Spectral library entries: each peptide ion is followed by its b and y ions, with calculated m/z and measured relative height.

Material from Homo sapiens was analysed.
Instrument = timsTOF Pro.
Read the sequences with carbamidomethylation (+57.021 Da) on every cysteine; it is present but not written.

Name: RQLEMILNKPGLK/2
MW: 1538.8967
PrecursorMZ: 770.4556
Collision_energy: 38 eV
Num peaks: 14
260.197 36 y2
317.218 30 y3
398.251 17 b3
414.271 100 y4
527.294 40 b4
542.366 20 y5
656.409 45 y6
658.334 17 b5
769.493 7 y7
771.418 28 b6
884.502 34 b7
998.545 7 b8
1126.640 7 b9
1393.798 7 b12

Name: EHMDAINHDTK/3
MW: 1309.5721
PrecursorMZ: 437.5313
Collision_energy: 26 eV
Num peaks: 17
248.160 29 y2
267.109 58 b2
363.187 61 y3
364.190 78 y6²⁺
398.149 43 b3
474.703 78 b8²⁺
500.246 51 y4
513.176 65 b4
522.743 66 y9²⁺
532.217 100 b9²⁺
584.213 70 b5
614.289 70 y5
697.297 32 b6
727.373 27 y6
798.410 13 y7
811.340 13 b7
913.437 13 y8

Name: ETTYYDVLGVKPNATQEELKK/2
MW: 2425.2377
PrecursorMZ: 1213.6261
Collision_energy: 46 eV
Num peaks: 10
388.292 98 y3
495.209 100 b4
517.334 65 y4
658.272 19 b5
773.299 47 b6
774.436 18 y6
872.367 42 b7
946.520 51 y8
985.451 91 b8
1157.616 18 y10

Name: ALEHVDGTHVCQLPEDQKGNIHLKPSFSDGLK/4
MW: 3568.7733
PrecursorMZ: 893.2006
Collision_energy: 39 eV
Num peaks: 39
317.218 16 y3
425.719 45 y8²⁺
432.245 36 y4
451.230 57 b4
480.730 100 b9²⁺
489.766 40 y9²⁺
519.277 52 y5
530.265 70 b10²⁺
550.298 44 b5
610.280 41 b11²⁺
614.838 33 y11²⁺
665.325 38 b6
666.346 34 y6
674.309 58 b12²⁺
722.347 38 b7
728.401 17 y13²⁺
730.851 83 b13²⁺
753.378 36 y7
756.912 23 y14²⁺
779.378 42 b14²⁺
820.960 8 y15²⁺
823.394 42 b8
850.430 41 y8
884.989 54 y16²⁺
901.412 26 b16²⁺
942.502 22 y17²⁺
960.453 7 b9
978.525 17 y9
1055.550 53 y19²⁺
1059.522 33 b10
1091.609 21 y10
1112.092 30 y20²⁺
1115.021 37 b20²⁺
1171.563 26 b21²⁺
1176.121 44 y21²⁺
1228.668 46 y11
1256.137 29 y22²⁺
1305.671 9 y23²⁺
1341.753 33 y12

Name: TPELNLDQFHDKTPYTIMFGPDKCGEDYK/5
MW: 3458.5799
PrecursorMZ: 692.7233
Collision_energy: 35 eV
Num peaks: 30
310.176 100 y2
328.150 37 b3
425.203 19 y3
441.234 16 b4
507.713 34 y8²⁺
555.277 40 b5
556.240 36 y9²⁺
584.751 36 y10²⁺
598.291 15 b10²⁺
611.267 48 y5
658.285 45 y11²⁺
668.361 40 b6
719.852 8 b12²⁺
723.805 80 y12²⁺
770.376 9 b13²⁺
771.298 25 y6
780.347 30 y13²⁺
783.388 49 b7
830.871 24 y14²⁺
899.393 29 y7
900.434 36 b15²⁺
912.403 57 y15²⁺
950.957 8 b16²⁺
1007.499 26 b17²⁺
1011.453 41 y17²⁺
1111.472 10 y9
1168.494 29 y10
1195.574 7 b10
1315.562 22 y11
1446.603 9 y12

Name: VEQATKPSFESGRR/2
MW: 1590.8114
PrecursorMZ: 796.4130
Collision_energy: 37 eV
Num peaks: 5
475.274 100 y4
529.262 54 b5
657.357 20 b6
838.417 69 y7
935.469 35 y8

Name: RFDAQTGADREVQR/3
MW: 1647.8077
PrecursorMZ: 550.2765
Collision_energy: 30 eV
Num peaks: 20
344.198 66 y5²⁺
360.177 35 b6²⁺
402.246 100 y3
419.204 84 b3
490.241 71 b4
516.265 36 y9²⁺
531.289 30 y4
559.771 42 b10²⁺
615.813 78 y11²⁺
618.299 98 b5
624.292 39 b11²⁺
673.326 35 y12²⁺
673.826 55 b12²⁺
687.390 16 y5
719.347 16 b6
737.855 45 b13²⁺
746.861 44 y13²⁺
776.369 16 b7
802.417 20 y6
962.433 30 b9